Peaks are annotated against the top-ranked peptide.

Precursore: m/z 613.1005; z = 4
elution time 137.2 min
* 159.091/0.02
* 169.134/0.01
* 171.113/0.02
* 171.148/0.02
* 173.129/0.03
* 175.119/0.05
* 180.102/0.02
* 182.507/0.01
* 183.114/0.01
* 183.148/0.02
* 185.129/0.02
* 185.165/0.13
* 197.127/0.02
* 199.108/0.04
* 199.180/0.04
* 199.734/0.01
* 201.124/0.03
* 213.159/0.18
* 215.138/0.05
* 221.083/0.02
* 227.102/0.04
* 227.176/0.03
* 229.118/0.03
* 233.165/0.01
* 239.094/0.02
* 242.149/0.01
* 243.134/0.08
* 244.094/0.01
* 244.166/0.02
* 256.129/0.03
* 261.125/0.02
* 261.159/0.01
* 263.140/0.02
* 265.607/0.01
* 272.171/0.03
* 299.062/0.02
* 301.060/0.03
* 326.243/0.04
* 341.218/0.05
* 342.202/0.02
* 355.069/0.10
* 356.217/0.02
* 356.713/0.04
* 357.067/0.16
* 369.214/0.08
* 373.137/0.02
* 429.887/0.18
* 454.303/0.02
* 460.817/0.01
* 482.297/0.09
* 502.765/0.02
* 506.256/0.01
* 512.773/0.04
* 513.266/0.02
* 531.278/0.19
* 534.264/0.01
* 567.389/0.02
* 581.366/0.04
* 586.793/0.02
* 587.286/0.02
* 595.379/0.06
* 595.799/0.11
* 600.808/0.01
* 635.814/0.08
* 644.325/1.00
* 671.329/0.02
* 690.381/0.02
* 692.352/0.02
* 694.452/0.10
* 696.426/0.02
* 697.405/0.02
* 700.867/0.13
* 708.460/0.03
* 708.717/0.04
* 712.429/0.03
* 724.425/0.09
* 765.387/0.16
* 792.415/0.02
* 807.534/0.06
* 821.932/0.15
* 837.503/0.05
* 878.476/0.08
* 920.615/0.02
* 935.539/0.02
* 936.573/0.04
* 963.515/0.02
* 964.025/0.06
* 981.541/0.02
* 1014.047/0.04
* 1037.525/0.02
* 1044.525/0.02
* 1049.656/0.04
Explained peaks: internal GL at 171.113; y1 at 175.119; a2 at 185.165; internal PT at 199.108; internal LI-CO at 199.180; b2 at 213.159; internal LE-CO at 215.138; internal PE at 227.102; internal LI at 227.176; internal LE at 243.134; internal PTG at 256.129; y2 at 272.171; b3 at 326.243; internal ILE at 356.217; y6(2+) at 356.713; internal IPTG at 369.214; y11(3+) at 429.887; internal PTGLI at 482.297; y8(2+) at 502.765; y9(2+) at 531.278; b6 at 581.366; y10-H2O(2+) at 586.793; y10-NH3(2+) at 587.286; internal PTGLIL at 595.379; y10(2+) at 595.799; y11-NH3(2+) at 635.814; y11(2+) at 644.325; y12-NH3(2+) at 692.352; b7 at 694.452; y12(2+) at 700.867; y19(3+) at 708.717; y6 at 712.429; y13(2+) at 765.387; b8 at 807.534; y14(2+) at 821.932; y15(2+) at 878.476; b9 at 920.615; y17(2+) at 963.515; y18(2+) at 1014.047; y9-NH3 at 1044.525; b10 at 1049.656
Peptide matches:
#1 VLIPTGLILEIPEGYEGQVRPR 99%
Precursor error: -0.5 ppm
Explained intensity: 72%
Bond coverage: 16 of 21
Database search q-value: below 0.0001
Protein: Deoxyuridine 5'-triphosphate nucleotidohydrolase (dut, O66592)
Organism: Aquifex aeolicus
Order not shown by the fragments: V1-L2, Y15-E16, G17-R20

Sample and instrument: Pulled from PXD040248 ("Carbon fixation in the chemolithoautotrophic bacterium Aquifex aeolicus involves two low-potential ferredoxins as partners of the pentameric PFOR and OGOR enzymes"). The sample originates from Aquifex aeolicus. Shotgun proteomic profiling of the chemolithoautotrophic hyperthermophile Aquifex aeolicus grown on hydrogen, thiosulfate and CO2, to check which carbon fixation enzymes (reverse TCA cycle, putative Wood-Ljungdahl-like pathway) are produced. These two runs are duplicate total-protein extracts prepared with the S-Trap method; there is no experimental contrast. Recorded for this sample: strain: VF5; material: cells; medium: SME mineral medium with thiosulfate under H2/CO2; time: late exponential phase; extract: total protein extract (5% SDS), S-Trap digestion. enzyme=trypsin. The instrument was Q Exactive, and the fragmentation method was HCD.